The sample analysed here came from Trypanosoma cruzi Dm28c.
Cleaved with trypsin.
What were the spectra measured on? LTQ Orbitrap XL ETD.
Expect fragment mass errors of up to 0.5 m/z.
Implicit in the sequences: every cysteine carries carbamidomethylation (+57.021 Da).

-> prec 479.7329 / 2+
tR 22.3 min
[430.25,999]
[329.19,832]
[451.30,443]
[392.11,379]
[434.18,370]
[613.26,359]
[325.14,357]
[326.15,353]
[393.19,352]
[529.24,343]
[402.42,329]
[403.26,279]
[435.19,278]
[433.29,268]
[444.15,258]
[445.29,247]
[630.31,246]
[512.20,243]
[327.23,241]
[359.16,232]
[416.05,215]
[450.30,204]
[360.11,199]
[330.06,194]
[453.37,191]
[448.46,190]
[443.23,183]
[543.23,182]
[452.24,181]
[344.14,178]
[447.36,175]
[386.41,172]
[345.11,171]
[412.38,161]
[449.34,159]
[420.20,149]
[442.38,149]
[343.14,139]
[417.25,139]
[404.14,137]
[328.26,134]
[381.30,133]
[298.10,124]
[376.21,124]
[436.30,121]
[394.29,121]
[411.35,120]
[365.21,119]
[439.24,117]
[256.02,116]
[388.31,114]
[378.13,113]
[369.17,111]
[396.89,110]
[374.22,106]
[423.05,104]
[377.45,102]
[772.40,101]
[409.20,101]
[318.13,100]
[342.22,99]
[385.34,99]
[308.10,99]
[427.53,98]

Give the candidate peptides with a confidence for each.
GEDNLTPGR (prob. 98%)

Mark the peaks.
329.19 is y3, 416.05 is b4, 430.25 is y4, 451.30 is y8++, 512.20 is b5-NH3, 529.24 is b5, 613.26 is b6-NH3, 630.31 is b6, 772.40 is y7

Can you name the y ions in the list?
y3, y4, y7 and y8.

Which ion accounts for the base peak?
The signal at m/z 430.25 corresponds to y4, namely the last 4 residues (TPGR), charge 1+.

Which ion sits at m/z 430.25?
The ion at m/z 430.25 is y4, corresponding to the last 4 residues (TPGR), charge 1+.